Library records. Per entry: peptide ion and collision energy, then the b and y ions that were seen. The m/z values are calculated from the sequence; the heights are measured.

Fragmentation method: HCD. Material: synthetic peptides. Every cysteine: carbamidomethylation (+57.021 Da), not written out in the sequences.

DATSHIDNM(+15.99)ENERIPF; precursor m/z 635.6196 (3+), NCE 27
166.086=8 y(1) / 187.071=11 b(2) / 263.139=100 y(2) / 288.119=2 b(3) / 376.223=3 y(3) /
388.208=1 y(6)^2 / 427.686=3 b(8)^2 / 501.203=10 b(9)^2 / 512.210=5 b(5) / 526.247=1 y(8)^2 /
532.324=9 y(4) / 565.725=3 b(10)^2 / 625.294=7 b(6) / 661.367=11 y(5) / 687.267=1 b(12)^2 /
697.324=1 y(11)^2 / 740.321=7 b(7) / 765.318=59 b(13)^2 / 775.410=26 y(6) / 809.370=4 y(13)^2 /
821.860=65 b(14)^2 / 854.364=14 b(8) / 859.894=10 y(14)^2 / 904.452=13 y(7) / 1001.399=5 b(9)

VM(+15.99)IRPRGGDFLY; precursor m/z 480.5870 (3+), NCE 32
182.081=30 y(1) / 247.111=1 b(2) / 295.165=1 y(2) / 385.229=1 b(6)^2 / 499.764=100 b(9)^2 /
516.296=1 b(4) / 573.298=42 b(10)^2 / 597.325=1 y(10)^2 / 629.840=17 b(11)^2 / 670.843=1 y(11)^2 /
1145.588=1 b(10)

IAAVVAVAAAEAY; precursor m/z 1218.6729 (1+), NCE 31
182.081=2 y(1) / 185.128=4 b(2) / 253.118=2 y(2) / 256.166=18 b(3) / 355.234=37 b(4) /
454.302=33 b(5) / 525.340=100 b(6) / 624.408=36 b(7) / 695.445=32 b(8) / 766.482=27 b(9) /
837.519=7 b(10) / 966.562=2 b(11)

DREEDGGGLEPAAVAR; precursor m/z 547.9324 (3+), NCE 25
175.119=1 y(1) / 244.153=1 y(5)^2 / 246.156=4 y(2) / 292.679=64 y(6)^2 / 345.224=4 y(3) /
351.638=1 b(6)^2 / 357.201=1 y(7)^2 / 380.149=1 b(7)^2 / 401.178=1 b(3) / 408.660=6 b(8)^2 /
413.743=1 y(8)^2 / 416.262=7 y(4) / 465.202=9 b(9)^2 / 487.299=8 y(5) / 529.723=6 b(10)^2 /
530.221=4 b(4) / 578.249=1 b(11)^2 / 584.352=100 y(6) / 613.768=1 b(12)^2 / 645.247=3 b(5) /
649.286=1 b(13)^2 / 698.821=1 b(14)^2 / 702.269=2 b(6) / 713.394=15 y(7) / 759.290=4 b(7) /
816.312=49 b(8) / 826.478=1 y(8) / 883.500=1 y(9) / 929.396=25 b(9) / 1058.438=26 b(10) /
1297.566=1 b(13)

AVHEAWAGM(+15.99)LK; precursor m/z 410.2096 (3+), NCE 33
147.113=43 y(1) / 171.113=9 b(2) / 260.197=47 y(2) / 268.149=2 y(5)^2 / 308.172=47 b(3) /
347.669=5 b(6)^2 / 361.189=3 y(6)^2 / 407.232=12 y(3) / 437.214=66 b(4) / 464.254=100 y(4) /
508.251=68 b(5) / 529.758=2 y(9)^2 / 535.291=89 y(5) / 579.292=3 y(10)^2 / 694.331=8 b(6) /
721.370=3 y(6) / 792.407=2 y(7)

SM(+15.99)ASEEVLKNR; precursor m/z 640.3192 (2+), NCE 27
175.119=10 y(1) / 235.075=72 b(2) / 289.162=24 y(2) / 306.112=31 b(3) / 379.730=2 y(6)^2 /
393.144=12 b(4) / 417.257=31 y(3) / 444.251=3 y(7)^2 / 487.767=14 y(8)^2 / 522.186=5 b(5) /
523.285=51 y(9)^2 / 530.341=40 y(4) / 596.803=19 y(10)^2 / 629.409=33 y(5) / 651.229=9 b(6) /
750.297=9 b(7) / 758.452=42 y(6) / 863.382=5 b(8) / 887.495=37 y(7) / 974.527=68 y(8) /
991.477=1 b(9) / 1045.564=100 y(9) / 1105.519=2 b(10)

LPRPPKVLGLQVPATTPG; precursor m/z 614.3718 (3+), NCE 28
173.092=100 y(2) / 211.144=1 b(2) / 274.140=5 y(3) / 367.245=5 b(3) / 394.761=1 b(7)^2 /
451.303=1 b(8)^2 / 464.298=1 b(4) / 479.813=1 b(9)^2 / 536.355=2 b(10)^2 / 543.277=1 y(6) /
600.385=6 b(11)^2 / 649.919=30 b(12)^2 / 689.446=1 b(6) / 698.445=1 b(13)^2 / 733.964=7 b(14)^2 /
784.488=7 b(15)^2 / 788.514=2 b(7) / 835.012=19 b(16)^2 / 901.598=1 b(8) / 958.620=1 b(9) /
1071.704=1 b(10) / 1199.762=2 b(11) / 1298.831=6 b(12)

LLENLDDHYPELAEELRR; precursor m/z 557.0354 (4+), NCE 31
175.119=30 y(1) / 227.175=30 b(2) / 287.177=4 y(4)^2 / 387.217=4 y(6)^2 / 443.759=7 y(7)^2 /
471.581=6 y(11)^3 / 508.280=5 y(8)^2 / 509.923=5 y(12)^3 / 556.807=100 y(9)^2 / 585.960=7 y(14)^3 /
623.974=19 y(15)^3 / 638.338=25 y(10)^2 / 666.989=19 y(16)^3 / 684.341=4 b(17)^3 / 698.372=11 b(6) /
702.389=7 y(5) / 704.683=10 y(17)^3 / 706.868=29 y(11)^2 / 764.381=14 y(12)^2 / 821.895=17 y(13)^2 /
878.437=6 y(14)^2

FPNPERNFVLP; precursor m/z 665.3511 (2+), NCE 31
116.071=48 y(1) / 229.155=28 y(2) / 245.128=18 b(2) / 428.209=36 b(7)^2 / 501.743=49 b(8)^2 /
543.291=17 y(9)^2 / 874.478=42 y(7) / 971.531=27 y(8) / 1002.479=16 b(8) / 1085.574=100 y(9) /
1101.548=53 b(9) / 1214.632=29 b(10)

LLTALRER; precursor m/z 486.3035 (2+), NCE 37
175.119=100 y(1) / 227.175=48 b(2) / 287.177=2 y(4)^2 / 304.162=16 y(2) / 322.696=13 y(5)^2 /
328.223=9 b(3) / 373.219=45 y(6)^2 / 399.260=6 b(4) / 429.761=64 y(7)^2 / 460.263=7 y(3) /
573.347=11 y(4) / 644.384=19 y(5) / 668.445=16 b(6) / 745.432=59 y(6) / 797.488=16 b(7) /
858.516=16 y(7)

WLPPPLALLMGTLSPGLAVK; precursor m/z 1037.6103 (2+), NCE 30
147.113=7 y(1) / 246.181=7 y(2) / 300.171=9 b(2) / 317.218=6 y(3) / 584.377=22 y(6) /
671.409=9 y(7) / 784.493=3 y(8) / 790.976=3 y(16)^2 / 839.502=40 y(17)^2 / 885.540=3 y(9) /
888.029=83 y(18)^2 / 888.534=100 b(8) / 942.562=15 y(10) / 1073.602=13 y(11) / 1186.686=9 y(12) /
1299.771=6 y(13) / 1370.808=5 y(14) / 1580.944=6 y(16) / 1677.997=3 y(17) / 1775.050=1 y(18)

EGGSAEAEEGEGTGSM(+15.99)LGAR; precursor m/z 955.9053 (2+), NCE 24
175.119=15 y(1) / 244.093=1 b(3) / 246.156=6 y(2) / 303.178=33 y(3) / 331.125=5 b(4) /
402.162=12 b(5) / 416.262=18 y(4) / 531.205=21 b(6) / 563.297=9 y(5) / 602.242=22 b(7) /
650.329=13 y(6) / 690.807=4 y(14)^2 / 707.350=42 y(7) / 731.284=26 b(8) / 755.328=6 y(15)^2 /
790.846=10 y(16)^2 / 808.398=20 y(8) / 834.362=8 y(17)^2 / 860.327=30 b(9) / 862.873=10 y(18)^2 /
865.420=83 y(9) / 891.384=3 y(19)^2 / 917.348=9 b(10) / 994.462=21 y(10) / 1046.391=23 b(11) /
1051.484=100 y(11) / 1103.412=4 b(12) / 1180.526=67 y(12) / 1204.460=7 b(13) / 1261.481=2 b(14) /
1309.569=51 y(13) / 1348.514=2 b(15) / 1380.606=59 y(14) / 1495.549=2 b(16) / 1509.649=24 y(15) /
1580.686=7 y(16) / 1608.633=6 b(17) / 1665.654=2 b(18) / 1736.692=3 b(19)

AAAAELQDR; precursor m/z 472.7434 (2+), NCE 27
143.081=100 b(2) / 175.119=9 y(1) / 214.119=61 b(3) / 266.148=1 y(4)^2 / 285.156=15 b(4) /
290.146=11 y(2) / 330.669=4 y(5)^2 / 366.188=10 y(6)^2 / 401.706=17 y(7)^2 / 414.198=7 b(5) /
418.204=35 y(3) / 437.225=5 y(8)^2 / 527.282=3 b(6) / 531.289=66 y(4) / 655.341=1 b(7) /
660.331=92 y(5) / 731.368=89 y(6) / 802.405=93 y(7) / 873.442=5 y(8)

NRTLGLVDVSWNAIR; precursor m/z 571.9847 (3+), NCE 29
175.119=9 y(1) / 271.151=3 b(2) / 288.203=6 y(2) / 328.198=5 b(6)^2 / 330.185=4 y(5)^2 /
359.240=10 y(3) / 373.701=4 y(6)^2 / 377.732=6 b(7)^2 / 423.235=2 y(7)^2 / 435.246=12 b(8)^2 /
473.283=34 y(4) / 484.780=2 b(9)^2 / 485.283=8 b(4) / 528.296=5 b(10)^2 / 530.283=1 y(9)^2 /
542.305=20 b(5) / 655.389=83 b(6) / 659.362=51 y(5) / 678.357=1 b(12)^2 / 713.875=3 b(13)^2 /
746.394=100 y(6) / 754.457=23 b(7) / 770.418=1 b(14)^2 / 845.463=21 y(7) / 869.484=77 b(8) /
960.490=40 y(8) / 968.552=9 b(9) / 1055.584=6 b(10) / 1059.558=2 y(9)